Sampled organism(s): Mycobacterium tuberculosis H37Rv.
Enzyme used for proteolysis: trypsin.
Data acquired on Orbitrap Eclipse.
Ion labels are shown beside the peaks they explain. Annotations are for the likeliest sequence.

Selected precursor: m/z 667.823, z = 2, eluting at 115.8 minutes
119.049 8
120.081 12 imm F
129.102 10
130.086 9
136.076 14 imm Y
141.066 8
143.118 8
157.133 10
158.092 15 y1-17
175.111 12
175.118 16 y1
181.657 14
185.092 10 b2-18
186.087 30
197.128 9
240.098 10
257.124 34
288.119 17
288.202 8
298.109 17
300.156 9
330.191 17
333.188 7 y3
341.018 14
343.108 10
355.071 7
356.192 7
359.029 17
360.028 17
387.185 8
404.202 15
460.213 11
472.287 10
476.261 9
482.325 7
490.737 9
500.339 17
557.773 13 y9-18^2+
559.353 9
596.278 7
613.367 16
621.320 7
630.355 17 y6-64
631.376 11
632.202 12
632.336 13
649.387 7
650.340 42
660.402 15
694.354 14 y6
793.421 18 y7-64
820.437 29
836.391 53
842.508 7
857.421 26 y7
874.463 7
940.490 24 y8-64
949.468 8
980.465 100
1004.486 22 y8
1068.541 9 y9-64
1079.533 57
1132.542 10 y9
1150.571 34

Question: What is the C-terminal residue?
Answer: Arginine, i.e. R.

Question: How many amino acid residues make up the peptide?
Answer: Peptide length = 11 residues.

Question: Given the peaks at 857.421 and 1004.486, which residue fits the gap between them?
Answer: Subtraction gives 147.065, which matches the residue mass of phenylalanine (F) (147.068).

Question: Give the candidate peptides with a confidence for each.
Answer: TTQFYTM[+15.9949]LGTR (99%)
Likely interfering peptide: NAAVC[+57.0215]C[+57.0215]TTGILR [z=2] - b2 186.09, b3 257.12, y2 288.20, b4 356.19, y5 559.35, y6 660.40, y7 820.44, y8 980.47, y9 1079.53, y10 1150.57